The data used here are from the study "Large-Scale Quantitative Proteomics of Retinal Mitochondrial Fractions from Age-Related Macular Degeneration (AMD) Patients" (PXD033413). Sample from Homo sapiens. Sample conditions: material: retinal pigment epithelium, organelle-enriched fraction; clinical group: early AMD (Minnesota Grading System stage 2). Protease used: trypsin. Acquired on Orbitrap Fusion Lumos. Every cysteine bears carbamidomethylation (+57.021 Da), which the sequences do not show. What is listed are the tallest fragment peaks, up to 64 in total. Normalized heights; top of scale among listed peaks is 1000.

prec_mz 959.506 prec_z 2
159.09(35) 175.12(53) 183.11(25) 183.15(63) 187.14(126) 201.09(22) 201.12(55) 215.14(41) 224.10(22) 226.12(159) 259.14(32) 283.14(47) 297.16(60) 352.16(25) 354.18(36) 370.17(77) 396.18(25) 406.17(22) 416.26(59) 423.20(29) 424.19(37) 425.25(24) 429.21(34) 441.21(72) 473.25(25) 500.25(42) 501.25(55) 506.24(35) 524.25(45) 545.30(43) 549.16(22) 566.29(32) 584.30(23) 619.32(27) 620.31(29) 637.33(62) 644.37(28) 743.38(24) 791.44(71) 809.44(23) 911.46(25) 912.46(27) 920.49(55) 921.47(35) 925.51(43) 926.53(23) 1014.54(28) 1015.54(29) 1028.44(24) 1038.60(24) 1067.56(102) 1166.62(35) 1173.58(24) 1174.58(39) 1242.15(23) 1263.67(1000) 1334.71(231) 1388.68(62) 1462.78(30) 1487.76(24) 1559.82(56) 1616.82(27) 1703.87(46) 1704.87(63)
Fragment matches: 175.12: y1; 416.26: y3; 545.30: y4; 644.37: y5; 791.44: y6; 920.49: y7; 1067.56: y8; 1166.62: y9; 1263.67: y10; 1334.71: y11; 1462.78: y12; 1559.82: y13; 1616.82: y14; 1703.87: y15; 215.14: b2; 584.30: b6; 566.29: b6-H2O; 637.33: b7-H2O; 187.14: a2; 183.11: int. IS-H2O; 201.12: int. IS; 226.12: int. PQ; 283.14: int. GPQ; 297.16: int. PQA; 354.18: int. GPQA; 370.17: int. SGPQ; 424.19: int. FEF; 620.31: int. PVFEF; 1704.87: y15+i
Possible identities:
1) TISGPQAPVFEFVEQLR - very high, 99%
PTMs: none | Formula: C88H136N22O26 | Calculated monoisotopic mass: 1916.9996 Da | Bond coverage: 14 of 16 | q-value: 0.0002 | From protein: Fatty acid synthase (FASN, P49327) | Location: 650-666 | Organism: Homo sapiens | Measured neutral mass: 1916.997 Da